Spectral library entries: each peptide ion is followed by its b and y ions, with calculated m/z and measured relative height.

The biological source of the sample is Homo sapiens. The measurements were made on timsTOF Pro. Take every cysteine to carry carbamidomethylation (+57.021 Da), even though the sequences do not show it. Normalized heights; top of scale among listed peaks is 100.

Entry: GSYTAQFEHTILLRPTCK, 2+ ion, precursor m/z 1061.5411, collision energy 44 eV
505.244 62 y4
661.345 14 y5
884.378 100 b8
1021.437 35 b9
1238.704 38 y10

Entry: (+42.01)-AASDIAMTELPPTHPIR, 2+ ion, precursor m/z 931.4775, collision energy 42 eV
385.256 91 y3
522.315 35 y4
720.415 34 y6
817.468 68 y7
930.552 100 y8
1059.595 51 y9
1160.642 19 y10
1291.683 24 y11
1362.720 21 y12

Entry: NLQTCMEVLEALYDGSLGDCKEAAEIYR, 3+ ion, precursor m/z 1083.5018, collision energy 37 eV
356.193 38 b3
457.241 60 b4
617.271 79 b5
651.346 26 y5
1015.978 12 y18(2+)
1080.499 54 y19(2+)
1137.041 100 y20(2+)
1139.551 15 y9
1186.576 26 y21(2+)
1218.549 93 b10
1316.617 12 y23(2+)
1396.632 23 y24(2+)
1399.620 50 b25(2+)
1447.156 58 y25(2+)
1511.186 21 y26(2+)
1511.716 57 y13
1567.728 26 y27(2+)

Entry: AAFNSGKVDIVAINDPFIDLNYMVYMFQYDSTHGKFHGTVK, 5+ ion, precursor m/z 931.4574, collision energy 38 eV
445.722 57 b9(2+)
491.225 9 b5
502.264 67 b10(2+)
505.780 35 y9(2+)
541.309 38 y5
548.246 44 b6
551.798 51 b11(2+)
587.317 97 b12(2+)
599.820 39 y11(2+)
643.859 81 b13(2+)
676.341 59 b7
688.378 25 y6
700.880 64 b14(2+)
738.865 34 y13(2+)
775.410 7 b8
802.894 51 y14(2+)
816.473 7 y7
873.494 19 y8
876.429 19 y15(2+)
890.437 18 b9
941.949 47 y16(2+)
994.510 39 b19(2+)
1003.521 36 b10
1010.553 8 y9
1023.481 43 y17(2+)
1073.015 33 y18(2+)
1102.589 34 b11
1108.073 18 b21(2+)
1111.601 7 y10
1138.535 100 y19(2+)
1173.626 23 b12
1198.633 19 y11
1220.067 50 y20(2+)
1277.088 49 y21(2+)
1286.710 18 b13
1313.660 7 y12
1333.630 21 y22(2+)
1391.144 35 y23(2+)
1447.686 20 y24(2+)
1515.780 20 b15
1521.220 26 y25(2+)
1569.746 41 y26(2+)
1627.260 27 y27(2+)

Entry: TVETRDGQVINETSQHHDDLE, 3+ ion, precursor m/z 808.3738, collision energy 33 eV
444.215 66 b8(2+)
490.707 95 y8(2+)
491.198 41 y4
493.749 47 b9(2+)
541.231 100 y9(2+)
605.752 86 y10(2+)
607.312 47 b11(2+)
628.257 42 y5
662.774 31 y11(2+)
671.833 45 b12(2+)
702.342 58 b6
719.316 41 y12(2+)
759.363 60 b7
765.316 36 y6
765.873 48 b14(2+)
768.850 55 y13(2+)
887.422 51 b8
893.375 67 y7
966.962 31 b17(2+)
980.407 65 y8
986.490 91 b9
1081.454 11 y9
1081.989 64 b19(2+)
1099.574 43 b10
1111.999 53 y19(2+)
1138.531 58 b20(2+)
1210.497 14 y10
1213.617 28 b11
1324.540 44 y11
1342.660 12 b12
1437.624 11 y12

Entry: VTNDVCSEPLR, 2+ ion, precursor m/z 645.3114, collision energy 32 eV
315.166 34 b3
385.256 46 y3
430.193 51 b4
514.298 55 y4
529.262 38 b5
601.330 100 y5
689.292 14 b6
761.361 85 y6
860.429 47 y7
905.367 15 b8
975.456 28 y8
1089.499 41 y9
1190.547 26 y10

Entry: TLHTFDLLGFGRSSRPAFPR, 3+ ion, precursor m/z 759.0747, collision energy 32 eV
352.198 74 b3
414.716 91 b7(2+)
667.857 75 y12(2+)
828.425 85 b7
830.463 29 y7
941.509 59 b8
962.513 29 y17(2+)
1334.708 100 y12
1447.792 65 y13

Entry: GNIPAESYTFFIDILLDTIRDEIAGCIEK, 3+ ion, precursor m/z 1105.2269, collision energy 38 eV
285.156 26 b3
382.208 38 b4
453.246 84 b5
582.288 56 b6
669.320 100 b7
702.861 49 y12(2+)
760.375 76 y13(2+)
930.001 77 y16(2+)
933.431 28 b9
1044.056 40 y18(2+)
1080.500 11 b10
1117.590 54 y19(2+)
1191.125 87 y20(2+)
1227.568 63 b11
1241.649 92 y21(2+)
1323.180 68 y22(2+)
1340.652 64 b12
1366.696 57 y23(2+)
1404.715 62 y12
1431.218 56 y24(2+)
1466.736 25 y25(2+)
1515.262 57 y26(2+)

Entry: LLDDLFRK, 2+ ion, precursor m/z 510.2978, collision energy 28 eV
450.282 57 y3
457.229 22 b4
563.366 61 y4
570.313 67 b5
678.393 100 y5
793.420 78 y6
906.504 59 y7

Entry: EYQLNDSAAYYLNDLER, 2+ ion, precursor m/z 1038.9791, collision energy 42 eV
417.246 44 y3
421.172 15 b3
532.273 39 y4
534.256 32 b4
646.315 100 y5
648.299 6 b5
759.400 41 y6
763.326 43 b6
850.358 22 b7
922.463 14 y7
992.432 14 b9
1085.526 41 y8
1155.495 27 b10
1156.563 29 y9
1227.600 51 y10
1314.632 12 y11
1318.559 20 b11
1429.659 17 y12
1431.643 32 b12
1543.702 40 y13
1656.786 7 y14
1660.713 25 b14

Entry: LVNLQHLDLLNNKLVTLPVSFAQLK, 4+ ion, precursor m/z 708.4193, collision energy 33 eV
327.203 51 b3
388.255 12 y3
445.261 100 y8(2+)
459.293 48 y4
501.803 12 y9(2+)
568.345 62 b5
606.361 38 y5
637.367 60 b11(2+)
693.393 100 y6
694.388 36 b12(2+)
792.461 11 y7
818.488 26 b7
864.512 60 b15(2+)
889.514 88 y8
933.515 67 b8
949.577 11 y17(2+)
971.578 30 b17(2+)
1103.646 25 y10
1159.683 23 b10
1273.726 35 b11

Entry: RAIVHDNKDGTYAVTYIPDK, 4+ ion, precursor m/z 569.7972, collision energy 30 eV
262.140 52 y2
289.182 50 b5(2+)
346.696 82 b6(2+)
359.193 100 y3
403.717 79 b7(2+)
440.298 63 b4
467.764 84 b8(2+)
472.277 28 y4
525.278 72 b9(2+)
553.789 37 b10(2+)
577.357 44 b5
604.313 29 b11(2+)
635.340 32 y5
671.830 11 y12(2+)
692.384 49 b6
721.363 27 b13(2+)
736.388 71 y6
806.427 25 b7
835.456 42 y7
934.522 37 b8
1049.549 19 b9
1106.570 67 b10

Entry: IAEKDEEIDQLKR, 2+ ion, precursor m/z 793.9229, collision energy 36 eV
442.266 25 b4
544.357 27 y4
659.383 87 y5
686.336 30 b6
1030.553 73 y8
1043.489 100 b9
1145.580 57 y9
1273.675 12 y10
1284.632 12 b11
1402.717 35 y11
1412.727 43 b12